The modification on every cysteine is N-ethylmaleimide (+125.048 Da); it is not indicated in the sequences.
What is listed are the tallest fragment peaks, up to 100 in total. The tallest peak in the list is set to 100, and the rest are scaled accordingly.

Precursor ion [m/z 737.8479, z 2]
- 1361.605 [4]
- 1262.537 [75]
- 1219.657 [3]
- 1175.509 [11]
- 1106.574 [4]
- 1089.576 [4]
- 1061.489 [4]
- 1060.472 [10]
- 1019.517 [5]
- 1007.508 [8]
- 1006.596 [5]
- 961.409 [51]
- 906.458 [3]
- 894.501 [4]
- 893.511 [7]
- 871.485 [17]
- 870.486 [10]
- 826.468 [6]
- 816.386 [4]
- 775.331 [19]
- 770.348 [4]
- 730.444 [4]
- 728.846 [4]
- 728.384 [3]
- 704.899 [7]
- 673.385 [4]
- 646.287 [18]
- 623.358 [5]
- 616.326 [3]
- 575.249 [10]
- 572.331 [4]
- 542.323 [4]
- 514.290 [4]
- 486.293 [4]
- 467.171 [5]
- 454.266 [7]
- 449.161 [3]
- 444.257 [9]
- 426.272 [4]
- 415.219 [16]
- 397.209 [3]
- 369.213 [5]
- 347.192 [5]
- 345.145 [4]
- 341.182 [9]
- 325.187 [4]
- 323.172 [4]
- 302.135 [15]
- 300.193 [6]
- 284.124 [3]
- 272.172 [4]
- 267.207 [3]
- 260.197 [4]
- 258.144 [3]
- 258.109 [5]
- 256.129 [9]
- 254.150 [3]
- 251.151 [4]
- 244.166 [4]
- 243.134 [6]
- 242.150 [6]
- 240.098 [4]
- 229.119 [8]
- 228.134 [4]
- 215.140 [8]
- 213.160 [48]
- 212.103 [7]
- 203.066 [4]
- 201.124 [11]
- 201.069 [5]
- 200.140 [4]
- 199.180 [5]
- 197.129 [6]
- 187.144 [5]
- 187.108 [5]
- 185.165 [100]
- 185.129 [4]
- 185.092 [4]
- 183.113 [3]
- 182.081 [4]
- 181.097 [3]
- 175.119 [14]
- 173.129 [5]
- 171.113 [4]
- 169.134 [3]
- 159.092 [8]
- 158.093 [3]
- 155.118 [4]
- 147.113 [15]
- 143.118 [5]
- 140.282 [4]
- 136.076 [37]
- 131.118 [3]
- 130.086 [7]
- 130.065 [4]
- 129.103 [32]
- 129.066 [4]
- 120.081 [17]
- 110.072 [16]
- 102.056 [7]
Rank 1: LVSDVWEACAEK
Posterior probability: 99%
Chemical formula: C65H99N15O22S
Mass error: +0.2 ppm
Intensity explained: 53%
Source protein: Phosphatidylinositol 4-kinase alpha (Pi4KIIIalpha, Q9U1K8)
Stretches of unproven order: A10-E11
Peak labels: 102.056 (imm(E)); 129.103 (y1-H2O); 130.086 (y1-NH3); 147.113 (y1); 159.092 (imm(W)); 185.165 (a2); 187.108 (internal-VS); 203.066 (internal-SD); 213.160 (b2); 258.144 (y2-H2O); 284.124 (internal-VSD-H2O); 300.193 (b3); 302.135 (internal-VSD); 347.192 (y3); 397.209 (b4-H2O); 415.219 (b4); 486.293 (a5); 514.290 (b5); 575.249 (y4); 646.287 (y5); 728.846 (parent-H2O²⁺); 775.331 (y6); 961.409 (y7); 1060.472 (y8); 1175.509 (y9); 1262.537 (y10); 1361.605 (y11)

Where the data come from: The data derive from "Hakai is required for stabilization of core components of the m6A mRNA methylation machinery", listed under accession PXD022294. Species of origin: Drosophila melanogaster. Conditions of this sample: strain: S2R+; material: cells; genotype: control knockdown (lacZ dsRNA). The protease used was trypsin. Run on Q Exactive Plus, fragmented with HCD.